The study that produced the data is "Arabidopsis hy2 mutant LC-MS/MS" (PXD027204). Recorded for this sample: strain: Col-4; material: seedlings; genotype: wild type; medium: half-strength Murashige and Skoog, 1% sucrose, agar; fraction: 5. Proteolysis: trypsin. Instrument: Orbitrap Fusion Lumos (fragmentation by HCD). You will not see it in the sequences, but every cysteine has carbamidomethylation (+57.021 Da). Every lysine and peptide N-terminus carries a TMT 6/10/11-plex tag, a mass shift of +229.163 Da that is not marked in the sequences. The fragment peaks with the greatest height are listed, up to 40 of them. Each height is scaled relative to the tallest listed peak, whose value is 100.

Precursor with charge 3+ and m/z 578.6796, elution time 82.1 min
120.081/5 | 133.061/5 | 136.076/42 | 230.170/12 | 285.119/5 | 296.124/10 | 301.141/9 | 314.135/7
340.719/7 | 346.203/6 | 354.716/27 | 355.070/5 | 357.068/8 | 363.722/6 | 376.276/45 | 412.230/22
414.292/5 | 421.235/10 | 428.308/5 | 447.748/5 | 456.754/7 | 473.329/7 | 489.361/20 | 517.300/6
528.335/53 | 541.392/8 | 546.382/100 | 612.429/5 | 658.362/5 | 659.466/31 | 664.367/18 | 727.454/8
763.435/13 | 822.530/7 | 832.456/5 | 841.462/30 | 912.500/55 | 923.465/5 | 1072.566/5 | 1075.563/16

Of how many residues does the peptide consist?
It has 12 residues.

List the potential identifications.
LANPTDAYLGIK, 0.99

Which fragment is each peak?
imm Y at 136.08, whole tag at 230.17, internal-PTD-H2O at 296.12, internal-PTD at 314.14, y1 at 376.28, b2 at 414.29, y2 at 489.36, b3 at 528.34, y3 at 546.38, y4 at 659.47, y5 at 822.53, b6 at 841.46, b7 at 912.50, b8 at 1075.56

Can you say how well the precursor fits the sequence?
The deviation from the calculated m/z of 578.6782 is +2.3 ppm.

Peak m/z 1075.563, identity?
The identity of the m/z 1075.563 peak is b8: the first 8 residues (LANPTDAY), charge 1+.